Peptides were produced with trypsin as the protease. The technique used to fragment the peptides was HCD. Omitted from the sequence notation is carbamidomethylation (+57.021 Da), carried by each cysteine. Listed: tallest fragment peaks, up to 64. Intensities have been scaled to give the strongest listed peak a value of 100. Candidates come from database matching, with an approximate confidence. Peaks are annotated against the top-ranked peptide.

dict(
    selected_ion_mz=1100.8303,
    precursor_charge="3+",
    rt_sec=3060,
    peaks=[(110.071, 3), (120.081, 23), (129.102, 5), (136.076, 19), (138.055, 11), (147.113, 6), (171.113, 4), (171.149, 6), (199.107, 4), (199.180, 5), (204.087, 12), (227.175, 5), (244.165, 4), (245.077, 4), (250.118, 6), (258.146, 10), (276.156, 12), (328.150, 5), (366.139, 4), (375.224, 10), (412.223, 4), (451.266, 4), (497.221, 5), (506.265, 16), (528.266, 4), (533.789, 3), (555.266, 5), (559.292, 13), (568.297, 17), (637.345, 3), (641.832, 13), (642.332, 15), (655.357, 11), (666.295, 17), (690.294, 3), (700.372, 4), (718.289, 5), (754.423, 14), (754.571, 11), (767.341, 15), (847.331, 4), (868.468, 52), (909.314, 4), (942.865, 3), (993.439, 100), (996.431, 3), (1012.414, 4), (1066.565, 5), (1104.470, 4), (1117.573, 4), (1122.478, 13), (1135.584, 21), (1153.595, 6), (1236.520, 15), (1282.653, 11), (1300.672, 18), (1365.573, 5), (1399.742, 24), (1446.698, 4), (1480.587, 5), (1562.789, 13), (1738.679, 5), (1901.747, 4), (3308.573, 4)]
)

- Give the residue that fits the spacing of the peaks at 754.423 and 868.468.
  The spacing of 114.045 matches asparagine (N), whose residue mass is 114.043.

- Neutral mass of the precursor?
  With 1.00728 as the proton mass, (m/z − 1.00728) × 3 = 3299.469 Da.

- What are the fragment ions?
  147.113 (y1 +K); 276.156 (y2 +E); 375.224 (y3 +V); 506.265 (y4 +M); 666.295 (y5 +C); 767.341 (y6 +T); 993.439 (y8 +PE); 497.221 (y8^2); 1122.478 (y9 +E); 1236.520 (y10 +N); 1365.573 (y11 +E); 1480.587 (y12 +D); 1738.679 (y15 +GSN); 1901.747 (y16 +Y); 996.431 (y26^3); 451.266 (b4); 655.357 (b6 +GF); 754.423 (b7 +V); 868.468 (b8 +N); 1066.565 (b10 +PT); 533.789 (b10^2); 1153.595 (b11 +S); 1300.672 (b12 +F); 1399.742 (b13 +V); 700.372 (b13^2); 1562.789 (b14 +Y); 129.102 (y1-18); 258.146 (y2-18); 1104.470 (y9-18); 942.865 (y16-17^2); 637.345 (b6-18); 1135.584 (b11-18); 568.297 (b11-18^2); 1282.653 (b12-18); 641.832 (b12-18^2); 642.332 (b12-17^2); 171.113 (int PT-28); 199.107 (int PT); 245.077 (int DE); 328.150 (int PET); 718.289 (int PETCMV); 110.071 (imm. H); 120.081 (imm. F); 136.076 (imm. Y)

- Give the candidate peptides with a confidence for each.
  LTVHGFVNPTSFVYGSNDENEPETCMVEK
How sure: confident